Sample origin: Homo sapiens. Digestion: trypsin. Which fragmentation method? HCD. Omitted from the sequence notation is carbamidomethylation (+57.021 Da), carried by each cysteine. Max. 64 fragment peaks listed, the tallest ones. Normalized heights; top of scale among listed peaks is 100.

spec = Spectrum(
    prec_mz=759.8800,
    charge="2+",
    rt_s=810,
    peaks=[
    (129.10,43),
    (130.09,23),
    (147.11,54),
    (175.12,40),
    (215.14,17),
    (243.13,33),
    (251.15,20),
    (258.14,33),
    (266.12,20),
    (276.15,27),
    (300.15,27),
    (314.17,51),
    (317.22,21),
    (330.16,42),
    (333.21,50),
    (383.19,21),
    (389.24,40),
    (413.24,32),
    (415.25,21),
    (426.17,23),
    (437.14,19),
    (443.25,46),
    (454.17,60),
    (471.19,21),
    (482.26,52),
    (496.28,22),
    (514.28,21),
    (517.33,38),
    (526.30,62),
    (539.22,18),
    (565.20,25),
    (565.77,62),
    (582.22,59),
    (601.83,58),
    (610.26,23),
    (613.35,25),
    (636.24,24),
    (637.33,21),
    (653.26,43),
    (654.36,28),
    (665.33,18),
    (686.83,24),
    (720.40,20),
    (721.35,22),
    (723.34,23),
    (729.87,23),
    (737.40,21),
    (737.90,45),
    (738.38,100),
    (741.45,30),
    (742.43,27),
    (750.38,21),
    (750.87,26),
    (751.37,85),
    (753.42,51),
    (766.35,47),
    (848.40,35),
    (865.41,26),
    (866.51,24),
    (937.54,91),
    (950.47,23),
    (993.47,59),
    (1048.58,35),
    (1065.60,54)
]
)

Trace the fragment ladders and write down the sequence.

Neutral precursor mass: 1517.745 Da, from m/z 759.8800 at charge 2+.

y ladder as read from the C-terminus, with water plus a proton (19.018) as the base:
y1 147.11: +128.09 = K
y2 276.15: +129.04 = E
y3 389.24: +113.09 = L/I
y4 526.30: +137.06 = H
y5 654.36: +128.06 = Q
y6 753.42: +99.06 = V
y7 866.51: +113.09 = L/I
y8 937.54: +71.03 = A
y9 1065.60: +128.06 = Q
Last y ion to MH+: 453.15 = a gap that this step does not resolve

Here is the b series, read from the N-terminus and starting from a proton (1.007):
b ion 454.17: +453.16 = a gap that this step does not resolve
b ion 582.22: +128.05 = Q
b ion 653.26: +71.04 = A
b ion 766.35: +113.09 = L/I
b ion 865.41: +99.06 = V
b ion 993.47: +128.06 = Q

So far the sequence reads <453.16>QALVQHLEK, with masses in place of the unread parts. Read L as L or I.

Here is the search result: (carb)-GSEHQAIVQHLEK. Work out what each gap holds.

(carb)-GSEH accounts for the 453.16 gap (calc. 453.161).
Calculated mass 1517.759 Da; observed 1517.745 Da.

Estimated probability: 0.99
Explained peaks: 129.10 = y1-H2O, 130.09 = y1-NH3, 147.11 = y1, 215.14 = int. LE-CO, 243.13 = int. LE, 251.15 = int. HL, 258.14 = y2-H2O, 266.12 = int. HQ, 276.15 = y2, 389.24 = y3, 426.17 = a4, 454.17 = b4, 526.30 = y4, 565.20 = b5-NH3, 565.77 = b10++, 582.22 = b5, 601.83 = y10++, 636.24 = b6-NH3, 637.33 = y5-NH3, 653.26 = b6, 654.36 = y5, 686.83 = b12++, 750.87 = prec-H2O++, 751.37 = prec-NH3++, 753.42 = y6, 766.35 = b7, 865.41 = b8, 866.51 = y7, 937.54 = y8, 993.47 = b9, 1048.58 = y9-NH3, 1065.60 = y9